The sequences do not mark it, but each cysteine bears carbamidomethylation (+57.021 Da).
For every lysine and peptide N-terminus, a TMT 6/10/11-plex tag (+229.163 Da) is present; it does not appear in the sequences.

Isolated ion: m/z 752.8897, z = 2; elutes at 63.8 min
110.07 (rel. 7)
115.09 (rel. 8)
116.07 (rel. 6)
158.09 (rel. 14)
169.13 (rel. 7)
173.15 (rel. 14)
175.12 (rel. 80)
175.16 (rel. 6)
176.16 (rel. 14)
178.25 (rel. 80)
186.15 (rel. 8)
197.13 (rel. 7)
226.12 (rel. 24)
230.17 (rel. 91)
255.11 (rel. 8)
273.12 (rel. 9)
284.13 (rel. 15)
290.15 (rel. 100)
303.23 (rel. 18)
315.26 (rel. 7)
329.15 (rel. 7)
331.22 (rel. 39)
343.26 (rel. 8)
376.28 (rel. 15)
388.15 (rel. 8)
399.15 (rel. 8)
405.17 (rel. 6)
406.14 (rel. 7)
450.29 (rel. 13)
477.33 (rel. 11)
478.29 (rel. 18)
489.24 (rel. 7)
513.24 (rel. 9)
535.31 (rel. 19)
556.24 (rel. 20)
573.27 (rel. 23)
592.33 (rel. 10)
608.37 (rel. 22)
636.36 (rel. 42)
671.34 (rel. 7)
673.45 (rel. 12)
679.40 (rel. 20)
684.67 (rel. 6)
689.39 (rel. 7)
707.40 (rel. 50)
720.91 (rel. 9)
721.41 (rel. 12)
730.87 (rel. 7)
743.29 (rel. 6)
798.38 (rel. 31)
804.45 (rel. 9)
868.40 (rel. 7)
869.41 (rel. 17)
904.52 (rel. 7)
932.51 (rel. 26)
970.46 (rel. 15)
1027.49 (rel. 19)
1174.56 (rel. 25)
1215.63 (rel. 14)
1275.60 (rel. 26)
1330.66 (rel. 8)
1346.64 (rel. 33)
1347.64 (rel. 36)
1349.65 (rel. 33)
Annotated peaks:
- y(1)-NH3, 158.09
- y(1), 175.12
- PQ internal, 226.12
- whole tag, 230.17
- y(2)-NH3, 273.12
- PAD internal, 284.13
- y(2), 290.15
- a(1), 303.23
- b(1), 331.22
- y(3)-NH3, 388.15
- PADD internal, 399.15
- y(3), 405.17
- a(2), 450.29
- b(2), 478.29
- b(3), 535.31
- y(5)-NH3, 556.24
- y(5), 573.27
- a(4), 608.37
- b(4), 636.36
- a(5), 679.40
- b(5)-H2O, 689.39
- b(5), 707.40
- y(7), 798.38
- b(6), 804.45
- y(8), 869.41
- a(7), 904.52
- b(7), 932.51
- y(9), 970.46
- y(10), 1027.49
- y(11), 1174.56
- b(10), 1215.63
- b(11), 1330.66
Best candidate: TFGTAPQPADDR
Conf.: very high, 99%
PTMs: only the fixed ones
Elemental formula: C62[13C]4H102N17[15N]O22
Theoretical neutral mass: 1503.7521 Da
Share of listed intensity explained: 65%
Cleavages seen: 10 of 11
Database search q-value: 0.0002
Protein: Uroporphyrinogen decarboxylase (URO-D) domain-containing protein (Dhaf_1836, B8FQI8)
Organism: Desulfitobacterium hafniense
Measured neutral mass: 1503.765 Da
Order taken from the database: P8-A9

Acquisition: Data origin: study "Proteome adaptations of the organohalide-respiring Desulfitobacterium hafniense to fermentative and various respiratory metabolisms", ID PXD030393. Sample organism: Desulfitobacterium hafniense DCB-2. Sample details: strain: DCB-2; material: cells; extract: OFF-Gel peptide fraction; fraction: 01. Digested with trypsin. The fragmentation method was HCD, and the measurements were made on Orbitrap Fusion Lumos.